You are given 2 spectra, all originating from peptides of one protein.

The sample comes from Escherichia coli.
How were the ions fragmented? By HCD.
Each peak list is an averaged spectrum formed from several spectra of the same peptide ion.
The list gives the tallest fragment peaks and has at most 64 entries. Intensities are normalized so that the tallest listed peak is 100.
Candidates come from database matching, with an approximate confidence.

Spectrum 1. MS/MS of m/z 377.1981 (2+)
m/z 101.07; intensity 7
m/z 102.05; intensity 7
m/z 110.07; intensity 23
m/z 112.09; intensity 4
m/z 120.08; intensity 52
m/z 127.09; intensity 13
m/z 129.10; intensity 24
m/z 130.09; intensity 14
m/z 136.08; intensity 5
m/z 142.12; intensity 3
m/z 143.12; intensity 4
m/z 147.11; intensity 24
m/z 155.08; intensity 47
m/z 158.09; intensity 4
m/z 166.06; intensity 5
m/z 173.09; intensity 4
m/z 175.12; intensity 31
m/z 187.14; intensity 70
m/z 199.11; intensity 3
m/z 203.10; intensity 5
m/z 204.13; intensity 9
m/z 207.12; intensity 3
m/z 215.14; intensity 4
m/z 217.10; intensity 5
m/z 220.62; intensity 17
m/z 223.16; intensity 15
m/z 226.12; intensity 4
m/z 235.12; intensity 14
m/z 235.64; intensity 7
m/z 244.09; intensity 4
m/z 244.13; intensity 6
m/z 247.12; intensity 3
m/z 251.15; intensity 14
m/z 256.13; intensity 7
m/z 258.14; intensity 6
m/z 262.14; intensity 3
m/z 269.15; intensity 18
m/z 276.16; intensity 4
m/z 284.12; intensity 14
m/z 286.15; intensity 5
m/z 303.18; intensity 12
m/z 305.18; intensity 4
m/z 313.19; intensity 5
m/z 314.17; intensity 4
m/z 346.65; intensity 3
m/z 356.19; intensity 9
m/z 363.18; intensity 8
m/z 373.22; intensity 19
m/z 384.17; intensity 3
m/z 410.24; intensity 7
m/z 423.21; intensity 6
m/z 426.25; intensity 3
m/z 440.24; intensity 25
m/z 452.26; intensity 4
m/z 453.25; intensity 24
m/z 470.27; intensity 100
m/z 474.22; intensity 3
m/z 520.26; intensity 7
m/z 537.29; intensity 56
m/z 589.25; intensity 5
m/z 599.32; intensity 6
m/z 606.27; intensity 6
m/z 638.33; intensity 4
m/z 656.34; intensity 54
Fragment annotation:
  175.12 y1
  373.22 y3
  470.27 y4
  235.64 y4^2+
  599.32 y5
  656.34 y6
  155.08 b2
  284.12 b3
  158.09 y1-17
  356.19 y3-17
  452.26 y4-18
  453.25 y4-17
  638.33 y6-18
  127.09 a2
  256.13 a3
  102.05 E immonium
  112.09 R-17 immonium
Ranked matches:
- PGEPPTR (prob. 99%)

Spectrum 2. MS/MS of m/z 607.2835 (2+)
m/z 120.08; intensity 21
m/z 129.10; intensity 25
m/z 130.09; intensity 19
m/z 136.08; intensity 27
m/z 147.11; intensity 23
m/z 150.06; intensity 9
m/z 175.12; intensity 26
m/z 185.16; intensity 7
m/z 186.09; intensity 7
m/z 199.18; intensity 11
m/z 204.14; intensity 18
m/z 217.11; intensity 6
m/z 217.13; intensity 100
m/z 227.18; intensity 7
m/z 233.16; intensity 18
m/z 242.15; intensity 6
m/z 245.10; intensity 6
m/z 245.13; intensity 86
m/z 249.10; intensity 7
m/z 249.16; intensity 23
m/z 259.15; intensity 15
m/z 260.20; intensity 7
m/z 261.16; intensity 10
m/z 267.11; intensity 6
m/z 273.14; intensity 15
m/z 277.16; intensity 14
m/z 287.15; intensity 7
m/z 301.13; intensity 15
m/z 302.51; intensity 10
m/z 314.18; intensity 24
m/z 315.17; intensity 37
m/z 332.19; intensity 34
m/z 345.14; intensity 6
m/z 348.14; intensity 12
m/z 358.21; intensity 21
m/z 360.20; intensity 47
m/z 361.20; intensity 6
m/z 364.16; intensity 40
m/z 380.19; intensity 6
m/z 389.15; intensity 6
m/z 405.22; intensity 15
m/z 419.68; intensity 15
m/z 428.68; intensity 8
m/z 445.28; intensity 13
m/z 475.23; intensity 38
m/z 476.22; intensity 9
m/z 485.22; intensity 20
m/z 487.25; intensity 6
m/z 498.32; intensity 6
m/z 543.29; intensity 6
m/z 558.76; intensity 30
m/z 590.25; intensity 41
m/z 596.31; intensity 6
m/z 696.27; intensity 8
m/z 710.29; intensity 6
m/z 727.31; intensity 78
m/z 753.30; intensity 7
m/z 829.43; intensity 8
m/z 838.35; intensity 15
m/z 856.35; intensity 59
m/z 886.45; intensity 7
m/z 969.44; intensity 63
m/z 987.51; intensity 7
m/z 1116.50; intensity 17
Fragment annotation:
  175.12 y1
  360.20 y3
  475.23 y4
  590.25 y5
  727.31 y6
  364.16 y6^2+
  856.35 y7
  428.68 y7^2+
  969.44 y8
  485.22 y8^2+
  1116.50 y9
  558.76 y9^2+
  245.13 b2
  358.21 b3
  487.25 b4
  710.29 y6-17
  838.35 y7-18
  419.68 y7-18^2+
  217.13 a2
  186.09 internal AN
  233.16 internal FL-28
  249.10 internal EH-18
  261.16 internal FL
  267.11 internal EH
  380.19 internal LEH
  120.08 F immonium
  361.20 y3 13C
  476.22 y4 13C
Ranked matches:
- PFLEHDDANR (prob. 99%)

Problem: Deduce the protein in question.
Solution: DNA-directed RNA polymerase subunit beta (rpoB, P0A8V2).

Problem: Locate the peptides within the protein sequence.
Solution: PGEPPTR (372-378), PFLEHDDANR (669-678).

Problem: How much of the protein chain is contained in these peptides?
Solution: Out of 1342 residues, 17; that is 1%.